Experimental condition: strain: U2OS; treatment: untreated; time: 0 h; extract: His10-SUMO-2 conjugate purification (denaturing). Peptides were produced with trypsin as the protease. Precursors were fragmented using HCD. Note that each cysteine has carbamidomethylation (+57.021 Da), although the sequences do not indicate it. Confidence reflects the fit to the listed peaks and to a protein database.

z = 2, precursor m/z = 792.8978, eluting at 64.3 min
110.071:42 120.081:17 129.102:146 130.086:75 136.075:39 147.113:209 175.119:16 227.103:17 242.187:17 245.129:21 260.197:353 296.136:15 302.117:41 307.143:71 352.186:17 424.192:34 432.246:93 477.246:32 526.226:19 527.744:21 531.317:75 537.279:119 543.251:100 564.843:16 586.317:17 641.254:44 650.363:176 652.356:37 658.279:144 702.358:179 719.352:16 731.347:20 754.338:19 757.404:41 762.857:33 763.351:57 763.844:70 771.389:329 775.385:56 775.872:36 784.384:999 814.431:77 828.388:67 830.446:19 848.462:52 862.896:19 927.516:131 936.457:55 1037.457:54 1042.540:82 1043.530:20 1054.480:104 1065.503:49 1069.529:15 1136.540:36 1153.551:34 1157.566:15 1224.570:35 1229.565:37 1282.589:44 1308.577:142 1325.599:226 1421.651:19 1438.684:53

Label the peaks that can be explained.
129.102 y1-H2O, 130.086 y1-NH3, 147.113 y1, 227.103 int. PE, 242.187 y2-H2O, 260.197 y2, 432.246 y4, 526.226 b4-NH3, 527.744 b9²⁺, 531.317 y5, 543.251 b4, 641.254 b5-NH3, 658.279 b5, 754.338 b6-NH3, 757.404 y7, 784.384 parent-NH3²⁺, 814.431 y8, 828.388 b7, 927.516 y9, 1037.457 b9-NH3, 1042.540 y10, 1054.480 b9, 1153.551 b10, 1157.566 y11, 1308.577 b12-NH3, 1325.599 b12, 1421.651 b13-NH3, 1438.684 b13

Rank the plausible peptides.
[Carbamyl]-REVDDLGPEVGDIK (0.99)
Probable co-eluting peptide: SAHGALIPTPGM[Oxidation]SAEYAPQGICK (3+), giving 296.136 b3, 307.143 y2, 424.192 b5, 477.246 y4, 537.279 b6, 650.363 b7, 702.358 y6, 848.462 b9, 936.457 y8, 1065.503 y9, 1136.540 y10